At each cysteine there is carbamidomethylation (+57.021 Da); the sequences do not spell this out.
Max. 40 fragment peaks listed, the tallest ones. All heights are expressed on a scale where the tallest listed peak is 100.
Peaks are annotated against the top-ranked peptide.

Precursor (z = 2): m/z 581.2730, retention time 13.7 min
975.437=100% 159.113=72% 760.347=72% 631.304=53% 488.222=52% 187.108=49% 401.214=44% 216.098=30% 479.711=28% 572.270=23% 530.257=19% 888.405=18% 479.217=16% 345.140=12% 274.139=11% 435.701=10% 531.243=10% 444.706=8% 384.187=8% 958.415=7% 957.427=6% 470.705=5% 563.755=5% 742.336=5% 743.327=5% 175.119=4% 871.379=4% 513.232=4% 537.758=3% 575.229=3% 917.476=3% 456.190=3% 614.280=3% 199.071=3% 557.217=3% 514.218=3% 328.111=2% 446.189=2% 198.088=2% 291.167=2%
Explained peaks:
159.113 a_2
175.119 y_1
187.108 b_2
198.088 int. SQ-H2O
216.098 int. SQ
274.139 b_3
345.140 int. SQE
384.187 b_4-H2O
401.214 y_3
435.701 y_7-H2O 2+
444.706 y_7 2+
446.189 int. SQET
479.217 y_8-H2O 2+
479.711 y_8-NH3 2+
488.222 y_8 2+
513.232 b_5-H2O
514.218 b_5-NH3
530.257 y_4
531.243 b_5
537.758 y_9 2+
572.270 precursor-H2O 2+
614.280 b_6-H2O
631.304 y_5
742.336 y_6-H2O
743.327 b_7-H2O
760.347 y_6
871.379 y_7-NH3
888.405 y_7
957.427 y_8-H2O
958.415 y_8-NH3
975.437 y_8
Suggested sequence: SVSQETEPER, probability 0.99
Precursor error: +0.4 ppm; Matched intensity: 96%; Bond coverage: 8 of 9; Observed mass: 1160.531 Da; Residues whose order the peaks leave open: P8-E9

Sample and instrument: Experimental condition: run type: standard. Fragmentation type: HCD. Sample: chemically synthesised peptides.